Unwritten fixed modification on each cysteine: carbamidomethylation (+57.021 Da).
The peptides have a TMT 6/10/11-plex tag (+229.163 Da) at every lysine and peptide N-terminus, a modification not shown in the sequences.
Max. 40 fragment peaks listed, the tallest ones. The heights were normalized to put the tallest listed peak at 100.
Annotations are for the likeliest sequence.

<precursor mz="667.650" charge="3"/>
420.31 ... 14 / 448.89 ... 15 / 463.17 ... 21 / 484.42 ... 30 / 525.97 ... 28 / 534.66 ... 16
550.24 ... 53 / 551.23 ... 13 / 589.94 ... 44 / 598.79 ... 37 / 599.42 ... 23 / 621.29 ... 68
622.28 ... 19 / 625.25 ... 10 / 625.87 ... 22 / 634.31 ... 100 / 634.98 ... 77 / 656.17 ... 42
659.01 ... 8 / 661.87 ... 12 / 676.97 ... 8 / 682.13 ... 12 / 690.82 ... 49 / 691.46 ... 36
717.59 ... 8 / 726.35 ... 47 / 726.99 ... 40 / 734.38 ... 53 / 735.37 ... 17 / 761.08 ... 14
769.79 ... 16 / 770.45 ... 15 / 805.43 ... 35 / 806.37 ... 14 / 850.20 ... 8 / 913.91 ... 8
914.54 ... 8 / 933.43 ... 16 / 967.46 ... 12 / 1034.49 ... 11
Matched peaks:
463.17  y3 +CQR
550.24  y4 +S
621.29  y5 +A
734.38  y6 +L
805.43  y7 +A
933.43  y8 +Q
1034.49  y9 +T
420.31  b5++
448.89  b6++ +G
967.46  b7 +A
484.42  b7++
534.66  b8++ +T
598.79  b9++ +Q
634.31  b10++ +A
690.82  b11++ +L
726.35  b12++ +A
769.79  b13++ +S
850.20  b14++ +C
913.91  b15++ +Q
525.97  b8-H2O++
589.94  b9-H2O++
625.25  b10-H2O++
717.59  b12-H2O++
661.87  prec-H2O+++
551.23  y4 13C
622.28  y5 13C
735.37  y6 13C
806.37  y7 13C
Suggested sequence: DHQNDGATQALASCQR (prob. 99%)
PTMs: only the fixed ones | Cleavages seen: 11 of 15 | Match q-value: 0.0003 | Precursor neutral mass: 1999.928 Da | Specificity: one end was not made by the enzyme | Residues the ladder does not order: D1-D5

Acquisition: Organism: Rattus norvegicus. Conditions of this sample: strain: Han Wistar (RjHan:WI); time: 12 weeks on diet; diet: CDAA and CSAA animals mixed in one TMT plex. Proteolysis was carried out with trypsin. Note that the data were acquired on Orbitrap Fusion Lumos with CID fragmentation. Fragment m/z values are accurate only to about 0.5.